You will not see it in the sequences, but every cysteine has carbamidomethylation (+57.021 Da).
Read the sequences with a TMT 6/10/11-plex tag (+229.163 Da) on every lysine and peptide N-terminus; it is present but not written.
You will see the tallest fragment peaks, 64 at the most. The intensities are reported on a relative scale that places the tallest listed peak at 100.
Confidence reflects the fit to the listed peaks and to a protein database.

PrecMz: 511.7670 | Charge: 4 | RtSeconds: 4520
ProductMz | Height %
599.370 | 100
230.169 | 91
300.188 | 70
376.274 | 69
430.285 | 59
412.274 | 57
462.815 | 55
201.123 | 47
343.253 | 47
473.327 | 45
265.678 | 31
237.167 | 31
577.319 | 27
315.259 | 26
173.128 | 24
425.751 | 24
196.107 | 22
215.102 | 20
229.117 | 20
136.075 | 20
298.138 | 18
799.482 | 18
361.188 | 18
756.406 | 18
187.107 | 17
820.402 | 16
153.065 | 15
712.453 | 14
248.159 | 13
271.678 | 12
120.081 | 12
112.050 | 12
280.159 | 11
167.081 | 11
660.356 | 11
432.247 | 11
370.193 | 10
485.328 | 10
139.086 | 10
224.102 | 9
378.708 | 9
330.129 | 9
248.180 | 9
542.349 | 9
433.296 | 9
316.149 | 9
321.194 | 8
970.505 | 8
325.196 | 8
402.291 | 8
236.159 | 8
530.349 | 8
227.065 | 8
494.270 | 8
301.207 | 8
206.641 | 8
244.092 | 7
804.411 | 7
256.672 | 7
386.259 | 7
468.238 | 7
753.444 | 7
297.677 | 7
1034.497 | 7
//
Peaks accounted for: internal LS-CO (173.13), internal DV-CO (187.11), internal LS (201.12), internal DV (215.10), internal DL (229.12), intact tag (230.17), y2++ (237.17), internal QD (244.09), y3-H3PO4++ (271.68), internal DLS-H2O (298.14), y4-H3PO4++ (300.19), a1 (315.26), internal DLS (316.15), internal DVD (330.13), b1 (343.25), y1 (376.27), a2 (402.29), b2-H2O (412.27), b2 (430.29), y2 (473.33), y3-H3PO4 (542.35), b3 (577.32), y4-H3PO4 (599.37), y5-H3PO4 (712.45), b5-CH4SO (756.41), y6-H3PO4 (799.48), b5 (820.40), b7-CH4SO (970.51), b7 (1034.50)
Proposed sequence: ISM[Oxidation]QDVDLSLGS[Phospho]PK (0.99)
Mods: oxidation on M3 and phosphorylation on S12; Monoisotopic mass: 2043.0365 Da; Protein match: Neuroblast differentiation-associated protein AHNAK (AHNAK, Q09666); Taxon: Homo sapiens; Precursor neutral mass: 2043.039 Da; Stretches of unproven order: Q4-D5, V6-D7, L8-S12

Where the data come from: The biological source of the sample is Homo sapiens. Digestion: trypsin. The instrument in this experiment was Q Exactive.